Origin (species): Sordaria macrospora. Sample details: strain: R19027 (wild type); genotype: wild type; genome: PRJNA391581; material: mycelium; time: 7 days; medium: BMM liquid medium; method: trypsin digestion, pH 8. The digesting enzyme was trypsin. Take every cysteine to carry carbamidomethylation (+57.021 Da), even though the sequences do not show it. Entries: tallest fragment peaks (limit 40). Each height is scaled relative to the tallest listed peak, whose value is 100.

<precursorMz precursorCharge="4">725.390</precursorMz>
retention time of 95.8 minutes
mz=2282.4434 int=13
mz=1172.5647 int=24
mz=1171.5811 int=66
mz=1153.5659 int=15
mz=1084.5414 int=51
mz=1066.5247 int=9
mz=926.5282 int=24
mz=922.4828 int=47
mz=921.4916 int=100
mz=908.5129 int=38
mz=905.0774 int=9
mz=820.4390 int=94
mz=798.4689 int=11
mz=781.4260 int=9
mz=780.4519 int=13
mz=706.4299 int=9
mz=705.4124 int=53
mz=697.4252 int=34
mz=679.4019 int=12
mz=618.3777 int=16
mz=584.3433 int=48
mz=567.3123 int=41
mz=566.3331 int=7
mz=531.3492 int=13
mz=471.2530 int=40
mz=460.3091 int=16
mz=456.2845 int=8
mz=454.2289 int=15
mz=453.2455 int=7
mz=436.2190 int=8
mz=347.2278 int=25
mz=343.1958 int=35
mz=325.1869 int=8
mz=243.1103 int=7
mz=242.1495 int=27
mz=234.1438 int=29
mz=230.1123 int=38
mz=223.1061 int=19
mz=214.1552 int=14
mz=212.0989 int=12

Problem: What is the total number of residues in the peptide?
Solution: The peptide is 27 residues long.

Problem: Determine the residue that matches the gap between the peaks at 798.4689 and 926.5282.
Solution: The difference is 128.0593, which corresponds to glutamine (Q), residue mass 128.0586.

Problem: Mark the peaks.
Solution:
y2: 234.1438
y3: 347.2278
y4: 460.3091
y5: 531.3492
y6: 618.3777
y7: 705.4124
y8: 820.4390
y9: 921.4916
y10: 1084.5414
y11: 1171.5811
b2: 242.1495
b3: 343.1958
b4: 471.2530
b5: 584.3433
b6: 697.4252
b7: 798.4689
b8: 926.5282
y11-H2O: 1153.5659
b3-H2O: 325.1869
b4-H2O: 453.2455
b4-NH3: 454.2289
b5-H2O: 566.3331
b5-NH3: 567.3123
b7-H2O: 780.4519
b8-H2O: 908.5129
a2: 214.1552
internal-TQ: 230.1123

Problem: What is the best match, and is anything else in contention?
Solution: QLTQILTQLQTSASTLSYTDSSALLSK
Confidence: 99%

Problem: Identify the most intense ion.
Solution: It is y9 at m/z 921.4916: the last 9 residues (TDSSALLSK), charge 1+.

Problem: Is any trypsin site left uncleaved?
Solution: Zero missed sites.

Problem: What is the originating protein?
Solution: CSN8/PSMD8/EIF3K domain-containing protein (SMACR_03534, A0A8S9A2V4), residues 5 to 31.